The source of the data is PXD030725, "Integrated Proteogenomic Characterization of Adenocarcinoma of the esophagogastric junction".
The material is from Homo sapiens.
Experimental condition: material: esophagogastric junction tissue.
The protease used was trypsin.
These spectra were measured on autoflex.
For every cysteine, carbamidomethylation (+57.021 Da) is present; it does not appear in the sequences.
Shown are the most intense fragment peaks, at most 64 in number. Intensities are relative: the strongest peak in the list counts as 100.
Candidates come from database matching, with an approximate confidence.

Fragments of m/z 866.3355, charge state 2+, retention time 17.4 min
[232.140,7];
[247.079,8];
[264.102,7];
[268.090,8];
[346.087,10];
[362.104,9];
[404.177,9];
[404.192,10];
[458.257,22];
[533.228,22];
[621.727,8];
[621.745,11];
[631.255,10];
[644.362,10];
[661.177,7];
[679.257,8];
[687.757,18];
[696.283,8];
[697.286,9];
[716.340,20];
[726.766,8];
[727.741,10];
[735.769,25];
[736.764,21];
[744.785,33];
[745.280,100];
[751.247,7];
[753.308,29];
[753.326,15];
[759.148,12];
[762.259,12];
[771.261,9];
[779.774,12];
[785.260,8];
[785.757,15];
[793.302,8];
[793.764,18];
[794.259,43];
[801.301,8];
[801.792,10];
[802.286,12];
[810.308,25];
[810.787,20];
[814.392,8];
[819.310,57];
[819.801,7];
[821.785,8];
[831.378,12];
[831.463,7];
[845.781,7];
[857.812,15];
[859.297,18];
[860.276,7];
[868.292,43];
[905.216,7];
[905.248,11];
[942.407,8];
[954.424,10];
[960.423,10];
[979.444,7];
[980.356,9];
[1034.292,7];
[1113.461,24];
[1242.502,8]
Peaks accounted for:
232.140 y2
404.192 y4
533.228 y5
696.283 y6
753.308 y7
1113.461 y10
1242.502 y11
621.745 y11 2+
745.280 y13 2+
679.257 y6-NH3
736.764 y13-NH3 2+
793.302 y14-H2O 2+
857.812 parent-NH3 2+
Best match: AGNSCECSLGYEGDGR - 99%
Chemical formula: C66H102N22O29S2
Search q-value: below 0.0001
Taxon: Homo sapiens
Neutral mass: 1730.656 Da